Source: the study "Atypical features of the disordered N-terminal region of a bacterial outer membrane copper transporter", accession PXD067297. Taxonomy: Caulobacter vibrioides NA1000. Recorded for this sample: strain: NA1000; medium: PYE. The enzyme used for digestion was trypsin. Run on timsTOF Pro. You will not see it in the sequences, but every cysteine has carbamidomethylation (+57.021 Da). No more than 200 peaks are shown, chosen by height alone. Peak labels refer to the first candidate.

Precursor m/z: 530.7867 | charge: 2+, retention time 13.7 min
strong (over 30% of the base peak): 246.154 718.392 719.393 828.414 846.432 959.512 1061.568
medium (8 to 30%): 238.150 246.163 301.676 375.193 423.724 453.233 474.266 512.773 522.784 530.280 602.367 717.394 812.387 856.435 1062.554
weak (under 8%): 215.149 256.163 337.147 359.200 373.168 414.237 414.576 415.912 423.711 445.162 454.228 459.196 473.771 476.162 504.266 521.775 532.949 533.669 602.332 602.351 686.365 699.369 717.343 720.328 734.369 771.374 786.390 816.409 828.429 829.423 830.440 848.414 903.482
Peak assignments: {"246.154": "y_2", "375.193": "y_3", "474.266": "y_4", "602.367": "y_5", "717.394": "y_6", "359.200": "y_6(2+)", "846.432": "y_7", "423.724": "y_7(2+)", "959.512": "y_8", "686.365": "b_6", "699.369": "y_6-H2O", "828.414": "y_7-H2O", "521.775": "prec-H2O(2+)", "373.168": "int. EDK", "829.423": "y_7-H2O isotope"}
Top hit: TLEDKVEAR - very strong
Mods: none
Molecular formula: C44H77N13O17
Calculated mass: 1059.5560 Da
Precursor error: +2.6 ppm
Explained intensity: 51%
Bonds covered: 7 of 8
From protein: Lipoprotein (CCNA_03961, A0A0H3IZE7)
Residues: 31-39
Stretches of unproven order: A8-R9